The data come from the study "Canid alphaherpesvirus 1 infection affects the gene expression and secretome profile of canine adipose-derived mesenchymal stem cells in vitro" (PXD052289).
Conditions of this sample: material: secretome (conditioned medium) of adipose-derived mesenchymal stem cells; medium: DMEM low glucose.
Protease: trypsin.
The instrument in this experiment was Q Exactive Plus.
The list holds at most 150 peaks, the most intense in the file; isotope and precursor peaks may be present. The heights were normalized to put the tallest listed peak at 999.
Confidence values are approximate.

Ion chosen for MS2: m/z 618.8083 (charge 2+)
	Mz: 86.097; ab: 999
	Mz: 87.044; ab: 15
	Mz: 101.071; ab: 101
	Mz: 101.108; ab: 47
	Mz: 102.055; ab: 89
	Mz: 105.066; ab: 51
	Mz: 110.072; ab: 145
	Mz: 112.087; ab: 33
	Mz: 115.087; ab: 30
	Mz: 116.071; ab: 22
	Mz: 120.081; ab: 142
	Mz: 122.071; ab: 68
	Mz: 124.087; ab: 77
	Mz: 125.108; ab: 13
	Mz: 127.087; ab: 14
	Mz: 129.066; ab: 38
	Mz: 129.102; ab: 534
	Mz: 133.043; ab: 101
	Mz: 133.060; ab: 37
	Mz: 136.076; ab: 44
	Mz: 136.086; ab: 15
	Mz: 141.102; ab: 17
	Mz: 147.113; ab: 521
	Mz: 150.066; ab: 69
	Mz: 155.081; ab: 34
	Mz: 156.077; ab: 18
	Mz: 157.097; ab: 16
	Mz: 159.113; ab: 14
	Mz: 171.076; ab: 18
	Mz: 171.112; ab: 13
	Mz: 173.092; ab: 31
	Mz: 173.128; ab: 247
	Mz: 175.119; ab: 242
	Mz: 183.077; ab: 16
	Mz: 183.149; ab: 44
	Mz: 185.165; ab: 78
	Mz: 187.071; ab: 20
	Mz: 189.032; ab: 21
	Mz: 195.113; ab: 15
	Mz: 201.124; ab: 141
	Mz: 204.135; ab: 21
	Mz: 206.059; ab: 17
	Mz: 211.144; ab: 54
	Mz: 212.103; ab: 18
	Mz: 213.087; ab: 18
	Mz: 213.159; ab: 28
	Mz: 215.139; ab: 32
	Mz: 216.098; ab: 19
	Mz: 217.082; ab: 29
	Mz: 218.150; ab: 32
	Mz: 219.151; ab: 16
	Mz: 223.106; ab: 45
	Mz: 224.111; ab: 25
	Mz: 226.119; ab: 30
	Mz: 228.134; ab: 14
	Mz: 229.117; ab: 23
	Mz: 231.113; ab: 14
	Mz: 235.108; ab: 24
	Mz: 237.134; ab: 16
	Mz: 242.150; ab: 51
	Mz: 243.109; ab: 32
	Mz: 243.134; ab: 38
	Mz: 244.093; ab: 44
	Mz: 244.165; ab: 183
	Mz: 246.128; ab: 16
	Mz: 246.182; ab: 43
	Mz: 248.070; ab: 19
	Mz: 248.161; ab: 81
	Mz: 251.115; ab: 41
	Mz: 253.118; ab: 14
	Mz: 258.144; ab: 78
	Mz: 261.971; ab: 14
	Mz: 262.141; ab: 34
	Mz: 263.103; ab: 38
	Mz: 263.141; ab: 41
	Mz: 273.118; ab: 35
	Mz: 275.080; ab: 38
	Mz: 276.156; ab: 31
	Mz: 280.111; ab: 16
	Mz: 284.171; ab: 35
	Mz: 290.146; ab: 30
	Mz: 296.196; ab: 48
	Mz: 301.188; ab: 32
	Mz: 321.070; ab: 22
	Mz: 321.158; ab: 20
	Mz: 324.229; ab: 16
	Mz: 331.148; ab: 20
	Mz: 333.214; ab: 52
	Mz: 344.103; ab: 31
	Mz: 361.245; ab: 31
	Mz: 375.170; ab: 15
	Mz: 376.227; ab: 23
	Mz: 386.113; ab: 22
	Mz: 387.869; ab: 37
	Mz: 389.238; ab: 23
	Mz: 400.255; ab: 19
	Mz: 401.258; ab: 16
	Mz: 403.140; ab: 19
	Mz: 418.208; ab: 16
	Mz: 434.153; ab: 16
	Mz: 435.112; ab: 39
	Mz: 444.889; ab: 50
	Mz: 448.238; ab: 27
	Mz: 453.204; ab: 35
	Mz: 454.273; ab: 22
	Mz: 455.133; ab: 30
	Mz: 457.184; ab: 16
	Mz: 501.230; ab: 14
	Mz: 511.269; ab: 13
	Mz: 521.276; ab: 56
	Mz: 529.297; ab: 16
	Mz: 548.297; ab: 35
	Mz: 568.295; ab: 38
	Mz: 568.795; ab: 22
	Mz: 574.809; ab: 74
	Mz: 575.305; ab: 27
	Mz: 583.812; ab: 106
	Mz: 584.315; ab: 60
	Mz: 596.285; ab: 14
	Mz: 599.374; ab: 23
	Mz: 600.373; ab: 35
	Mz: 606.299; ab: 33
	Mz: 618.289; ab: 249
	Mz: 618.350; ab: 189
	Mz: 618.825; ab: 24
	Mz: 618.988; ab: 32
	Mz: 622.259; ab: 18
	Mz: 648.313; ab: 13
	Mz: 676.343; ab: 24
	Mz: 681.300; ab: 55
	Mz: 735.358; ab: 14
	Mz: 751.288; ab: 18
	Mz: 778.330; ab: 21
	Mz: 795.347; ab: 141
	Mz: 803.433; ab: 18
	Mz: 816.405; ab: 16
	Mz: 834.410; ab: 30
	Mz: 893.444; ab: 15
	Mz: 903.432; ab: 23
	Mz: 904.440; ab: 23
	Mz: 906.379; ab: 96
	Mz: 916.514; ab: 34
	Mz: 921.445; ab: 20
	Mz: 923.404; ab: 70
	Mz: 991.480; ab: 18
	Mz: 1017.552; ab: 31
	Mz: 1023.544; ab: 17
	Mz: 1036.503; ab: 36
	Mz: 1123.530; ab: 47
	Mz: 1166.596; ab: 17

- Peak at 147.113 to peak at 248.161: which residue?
  The residue matching the gap of 101.048 is threonine (T), residue mass 101.048.

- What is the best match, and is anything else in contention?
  {"LSLQNC[+57.0215]C[+57.0215]LTK": 0.99}

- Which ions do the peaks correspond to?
  86.097: imm(L/I), 129.102: y(1)-18, 147.113: y(1), 173.128: a(2), 795.347: y(6), 201.124: b(2), 133.043: imm(C(cam)), 101.071: imm(Q), 906.379: y(7)-17, 248.161: y(2), 923.404: y(7), 521.276: y(4), 681.300: y(5), 296.196: b(3)-18, 101.108: imm(K), 1123.530: y(9), 435.112: int(NC[+57.0215]C[+57.0215]), 453.204: y(7)-18^2+, 361.245: y(3), 778.330: y(6)-17, 403.140: int(QNC[+57.0215]), 434.153: int(C[+57.0215]C[+57.0215]L), 375.170: int(C[+57.0215]LT)

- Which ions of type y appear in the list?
  y1, y2, y3, y4, y5, y6, y7 and y9.

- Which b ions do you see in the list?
  b2.

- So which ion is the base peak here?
  You are looking at imm(L/I) at m/z 86.097, which corresponds to the immonium ion of leucine or isoleucine.